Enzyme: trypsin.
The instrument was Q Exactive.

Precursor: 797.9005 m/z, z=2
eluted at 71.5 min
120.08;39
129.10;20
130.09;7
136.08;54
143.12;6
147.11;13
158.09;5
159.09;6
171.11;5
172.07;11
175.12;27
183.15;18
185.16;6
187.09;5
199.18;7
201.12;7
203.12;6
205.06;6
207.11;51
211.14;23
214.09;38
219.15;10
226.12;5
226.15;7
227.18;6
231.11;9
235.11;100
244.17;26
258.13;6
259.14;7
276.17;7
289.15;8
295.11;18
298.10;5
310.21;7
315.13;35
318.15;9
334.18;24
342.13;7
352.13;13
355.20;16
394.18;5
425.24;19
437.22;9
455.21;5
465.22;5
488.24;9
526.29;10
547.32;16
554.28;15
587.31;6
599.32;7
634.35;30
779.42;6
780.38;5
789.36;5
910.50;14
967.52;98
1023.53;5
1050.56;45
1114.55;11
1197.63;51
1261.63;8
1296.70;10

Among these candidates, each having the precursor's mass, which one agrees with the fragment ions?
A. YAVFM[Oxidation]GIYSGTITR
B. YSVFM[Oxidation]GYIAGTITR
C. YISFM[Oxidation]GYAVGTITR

A, peptide YAVFM[Oxidation]GIYSGTITR.

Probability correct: 99%
Assigned peaks: 235.11 -> b(2), 967.52 -> y(9), 136.08 -> immonium Y, 207.11 -> a(2), 1197.63 -> y(11)-CH4SO, 1050.56 -> y(10)-CH4SO, 120.08 -> immonium F, 634.35 -> y(6), 175.12 -> y(1), 334.18 -> b(3), 295.11 -> internal-FM[Oxidation], 547.32 -> y(5), 910.50 -> y(8), 352.13 -> internal-FM[Oxidation]G, 1114.55 -> y(10), 1296.70 -> y(12)-CH4SO, 318.15 -> internal-M[Oxidation]GI, 1261.63 -> y(11), 259.14 -> y(2)-NH3, 276.17 -> y(2), 205.06 -> internal-M[Oxidation]G, 143.12 -> internal-AV-CO, 780.38 -> b(7)-H2O, 158.09 -> y(1)-NH3, 171.11 -> internal-AV, 465.22 -> internal-AVFM[Oxidation], 394.18 -> internal-VFM[Oxidation]